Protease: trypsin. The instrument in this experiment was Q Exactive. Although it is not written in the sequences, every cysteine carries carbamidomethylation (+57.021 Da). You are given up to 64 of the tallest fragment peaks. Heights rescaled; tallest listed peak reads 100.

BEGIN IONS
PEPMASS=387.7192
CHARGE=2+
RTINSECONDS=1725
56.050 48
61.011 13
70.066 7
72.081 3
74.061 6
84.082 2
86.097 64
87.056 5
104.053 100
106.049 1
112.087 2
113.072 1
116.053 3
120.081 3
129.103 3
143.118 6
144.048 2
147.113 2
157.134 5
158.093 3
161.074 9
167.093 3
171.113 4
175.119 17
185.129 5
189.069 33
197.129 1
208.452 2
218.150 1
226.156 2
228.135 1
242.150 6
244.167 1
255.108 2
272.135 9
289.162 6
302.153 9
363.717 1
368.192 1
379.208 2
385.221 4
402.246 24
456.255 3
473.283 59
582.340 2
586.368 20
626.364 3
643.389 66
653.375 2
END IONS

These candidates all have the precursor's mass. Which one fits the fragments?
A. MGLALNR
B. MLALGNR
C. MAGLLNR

The answer is A.

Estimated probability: 0.99
Peak assignments: {"y1": 175.119, "y2": 289.162, "y3": 402.246, "y4": 473.283, "y5": 586.368, "y6": 643.389, "b2": 189.069, "b3": 302.153, "y1-NH3": 158.093, "y2-NH3": 272.135, "y3-NH3": 385.221, "y4-NH3": 456.255, "y6-NH3": 626.364, "a2": 161.074, "prec-NH3²⁺": 379.208, "int. GL-CO": 143.118, "int. LA-CO": 157.134, "int. GL": 171.113, "int. LA": 185.129, "int. LN": 228.135, "int. GLA": 242.150, "imm L/I": 86.097, "imm N": 87.056, "imm M": 104.053, "imm R-NH3": 112.087}